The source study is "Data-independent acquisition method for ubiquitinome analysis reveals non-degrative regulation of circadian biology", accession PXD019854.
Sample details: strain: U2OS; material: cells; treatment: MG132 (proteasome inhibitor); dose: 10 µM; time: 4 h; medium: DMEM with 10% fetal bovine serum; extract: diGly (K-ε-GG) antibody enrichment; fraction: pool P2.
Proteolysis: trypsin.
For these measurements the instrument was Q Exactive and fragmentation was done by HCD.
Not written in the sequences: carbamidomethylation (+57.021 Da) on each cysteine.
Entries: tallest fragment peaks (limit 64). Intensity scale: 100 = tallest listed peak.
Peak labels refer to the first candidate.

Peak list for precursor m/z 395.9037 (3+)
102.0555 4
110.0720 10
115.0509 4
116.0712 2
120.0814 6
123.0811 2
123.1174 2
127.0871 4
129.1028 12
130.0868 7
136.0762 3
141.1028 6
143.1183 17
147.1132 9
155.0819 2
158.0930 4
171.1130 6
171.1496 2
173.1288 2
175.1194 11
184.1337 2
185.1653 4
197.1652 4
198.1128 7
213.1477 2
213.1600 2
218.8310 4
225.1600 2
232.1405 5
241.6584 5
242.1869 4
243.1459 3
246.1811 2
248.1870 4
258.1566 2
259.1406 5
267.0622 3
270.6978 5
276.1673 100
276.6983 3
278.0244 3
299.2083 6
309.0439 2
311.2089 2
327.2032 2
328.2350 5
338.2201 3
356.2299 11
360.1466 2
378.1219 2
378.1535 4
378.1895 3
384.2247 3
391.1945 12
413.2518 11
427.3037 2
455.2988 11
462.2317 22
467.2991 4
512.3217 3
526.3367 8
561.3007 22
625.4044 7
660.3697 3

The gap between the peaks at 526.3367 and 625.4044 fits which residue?
A difference of 99.0677 is observed; it matches valine (V), residue mass 99.0684.

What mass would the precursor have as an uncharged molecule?
Applying (m/z − 1.00728) × 3 yields 1184.689 Da.

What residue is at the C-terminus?
Arginine, R.

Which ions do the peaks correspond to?
276.1673 y2, 462.2317 y4, 561.3007 y5, 143.1183 a2, 391.1945 y3, 356.2299 int. IK[+114.0429], 175.1194 y1, 455.2988 int. K[+114.0429]LV, 413.2518 b3, 526.3367 b4, 625.4044 b5, 171.1130 b2, 259.1406 y2-NH3, 328.2350 int. IK[+114.0429]-CO, 158.0930 y1-NH3, 185.1653 int. LV-CO, 660.3697 y6, 258.1566 y2-H2O, 213.1600 int. LV

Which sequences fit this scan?
GIK[+114.0429]LVVADTR
Est. probability: 99%
Other contenders: nothing close

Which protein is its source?
Ubiquitin-like modifier-activating enzyme 1 (UBA1, P22314), residues 183 to 192.